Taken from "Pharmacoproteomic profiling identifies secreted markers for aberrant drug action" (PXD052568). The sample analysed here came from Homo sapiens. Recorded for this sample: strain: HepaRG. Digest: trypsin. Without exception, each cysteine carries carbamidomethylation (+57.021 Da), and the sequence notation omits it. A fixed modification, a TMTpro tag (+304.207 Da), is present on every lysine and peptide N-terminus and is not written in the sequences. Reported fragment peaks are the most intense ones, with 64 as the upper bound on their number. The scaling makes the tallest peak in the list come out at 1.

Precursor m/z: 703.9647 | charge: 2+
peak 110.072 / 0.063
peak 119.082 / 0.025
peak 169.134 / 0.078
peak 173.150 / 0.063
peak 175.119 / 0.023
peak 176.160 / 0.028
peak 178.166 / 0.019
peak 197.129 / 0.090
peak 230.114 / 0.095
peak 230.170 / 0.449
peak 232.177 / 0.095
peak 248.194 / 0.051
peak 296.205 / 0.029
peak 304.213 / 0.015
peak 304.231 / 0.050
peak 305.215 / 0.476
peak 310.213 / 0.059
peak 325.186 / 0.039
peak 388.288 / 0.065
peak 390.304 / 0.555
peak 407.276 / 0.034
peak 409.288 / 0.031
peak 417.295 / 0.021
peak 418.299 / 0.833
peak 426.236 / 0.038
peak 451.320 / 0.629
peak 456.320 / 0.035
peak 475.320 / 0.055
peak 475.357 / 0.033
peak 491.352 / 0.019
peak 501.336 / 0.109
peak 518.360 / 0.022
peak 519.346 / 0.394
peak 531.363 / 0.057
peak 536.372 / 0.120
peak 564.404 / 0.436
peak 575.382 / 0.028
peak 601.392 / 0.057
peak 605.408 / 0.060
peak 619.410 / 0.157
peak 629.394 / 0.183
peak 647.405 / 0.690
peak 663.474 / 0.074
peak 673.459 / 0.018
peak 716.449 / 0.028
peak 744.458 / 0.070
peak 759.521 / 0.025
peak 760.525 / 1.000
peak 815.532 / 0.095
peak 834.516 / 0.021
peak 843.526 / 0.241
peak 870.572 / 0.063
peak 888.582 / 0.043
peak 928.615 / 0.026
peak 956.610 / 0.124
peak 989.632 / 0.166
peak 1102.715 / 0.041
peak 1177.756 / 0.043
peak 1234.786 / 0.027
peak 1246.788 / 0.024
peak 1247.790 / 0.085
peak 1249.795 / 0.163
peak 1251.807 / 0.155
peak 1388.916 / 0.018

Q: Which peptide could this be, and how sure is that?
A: ITQPVLK
Chance of being right: 99%

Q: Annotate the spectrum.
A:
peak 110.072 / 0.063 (n/a)
peak 119.082 / 0.025 (n/a)
peak 169.134 / 0.078 (internal PV-CO)
peak 173.150 / 0.063 (n/a)
peak 175.119 / 0.023 (n/a)
peak 176.160 / 0.028 (n/a)
peak 178.166 / 0.019 (n/a)
peak 197.129 / 0.090 (internal PV)
peak 230.114 / 0.095 (internal TQ)
peak 230.170 / 0.449 (n/a)
peak 232.177 / 0.095 (n/a)
peak 248.194 / 0.051 (n/a)
peak 296.205 / 0.029 (n/a)
peak 304.213 / 0.015 (n/a)
peak 304.231 / 0.050 (n/a)
peak 305.215 / 0.476 (intact tag)
peak 310.213 / 0.059 (internal PVL)
peak 325.186 / 0.039 (internal QPV)
peak 388.288 / 0.065 (n/a)
peak 390.304 / 0.555 (a1)
peak 407.276 / 0.034 (n/a)
peak 409.288 / 0.031 (n/a)
peak 417.295 / 0.021 (n/a)
peak 418.299 / 0.833 (b1)
peak 426.236 / 0.038 (internal TQPV)
peak 451.320 / 0.629 (y1)
peak 456.320 / 0.035 (n/a)
peak 475.320 / 0.055 (n/a)
peak 475.357 / 0.033 (n/a)
peak 491.352 / 0.019 (a2)
peak 501.336 / 0.109 (b2-H2O)
peak 518.360 / 0.022 (n/a)
peak 519.346 / 0.394 (b2)
peak 531.363 / 0.057 (n/a)
peak 536.372 / 0.120 (n/a)
peak 564.404 / 0.436 (y2)
peak 575.382 / 0.028 (n/a)
peak 601.392 / 0.057 (n/a)
peak 605.408 / 0.060 (n/a)
peak 619.410 / 0.157 (a3)
peak 629.394 / 0.183 (b3-H2O)
peak 647.405 / 0.690 (b3)
peak 663.474 / 0.074 (y3)
peak 673.459 / 0.018 (n/a)
peak 716.449 / 0.028 (n/a)
peak 744.458 / 0.070 (b4)
peak 759.521 / 0.025 (n/a)
peak 760.525 / 1.000 (y4)
peak 815.532 / 0.095 (a5)
peak 834.516 / 0.021 (n/a)
peak 843.526 / 0.241 (b5)
peak 870.572 / 0.063 (n/a)
peak 888.582 / 0.043 (y5)
peak 928.615 / 0.026 (a6)
peak 956.610 / 0.124 (b6)
peak 989.632 / 0.166 (y6)
peak 1102.715 / 0.041 (n/a)
peak 1177.756 / 0.043 (n/a)
peak 1234.786 / 0.027 (n/a)
peak 1246.788 / 0.024 (n/a)
peak 1247.790 / 0.085 (n/a)
peak 1249.795 / 0.163 (n/a)
peak 1251.807 / 0.155 (n/a)
peak 1388.916 / 0.018 (n/a)

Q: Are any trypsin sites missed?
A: None present.

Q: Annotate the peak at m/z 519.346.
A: m/z 519.346 is labelled b2, which refers to the first 2 residues (IT), charge 1+.